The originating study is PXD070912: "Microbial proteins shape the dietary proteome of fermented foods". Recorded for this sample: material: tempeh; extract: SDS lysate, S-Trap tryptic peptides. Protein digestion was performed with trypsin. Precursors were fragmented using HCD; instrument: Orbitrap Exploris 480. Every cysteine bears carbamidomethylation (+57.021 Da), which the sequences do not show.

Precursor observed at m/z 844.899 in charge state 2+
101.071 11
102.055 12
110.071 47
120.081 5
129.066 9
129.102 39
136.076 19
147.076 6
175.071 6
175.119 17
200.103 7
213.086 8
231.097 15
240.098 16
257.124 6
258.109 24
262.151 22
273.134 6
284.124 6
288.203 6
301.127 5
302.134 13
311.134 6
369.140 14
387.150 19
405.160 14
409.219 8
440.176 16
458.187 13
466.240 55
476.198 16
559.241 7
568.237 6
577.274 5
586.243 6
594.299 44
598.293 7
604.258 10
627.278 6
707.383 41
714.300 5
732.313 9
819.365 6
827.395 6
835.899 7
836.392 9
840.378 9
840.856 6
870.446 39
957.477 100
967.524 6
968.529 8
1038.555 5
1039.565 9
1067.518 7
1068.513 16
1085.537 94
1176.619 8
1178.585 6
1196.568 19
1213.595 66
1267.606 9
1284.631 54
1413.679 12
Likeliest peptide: SSTEAQQSYLQGFSR
Conf.: very strong
Modified residues: none
Molecular formula: C71H109N21O27
Calculated mass: 1687.7802 Da
Bonds covered: 13 of 14
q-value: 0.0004
Order taken from the database: none
Fragment annotation: {"y1+": 175.12, "y2+": 262.15, "y3+": 409.22, "y4+": 466.24, "y5+": 594.30, "y6+": 707.38, "y7+": 870.45, "y8+": 957.48, "y9+": 1085.54, "y10+": 1213.60, "y11+": 1284.63, "y12+": 1413.68, "b2+": 175.07, "b4+": 405.16, "b5+": 476.20, "b6+": 604.26, "b7+": 732.31, "y5-NH3+": 577.27, "y9-H2O+": 1067.52, "y9-NH3+": 1068.51, "y10-NH3+": 1196.57, "y10-H2O++": 598.29, "y11-NH3+": 1267.61, "b3-H2O+": 258.11, "b4-H2O+": 387.15, "b5-H2O+": 458.19, "b6-H2O+": 586.24, "b7-H2O+": 714.30, "a2+": 147.08, "prec-H2O++": 835.90, "internal AQ": 200.10, "internal TE-H2O": 213.09, "internal TE": 231.10, "internal QQ": 257.12, "internal TEA-H2O": 284.12, "internal TEA": 302.13, "imm. Q": 101.07, "imm. E": 102.06, "imm. F": 120.08, "imm. Y": 136.08}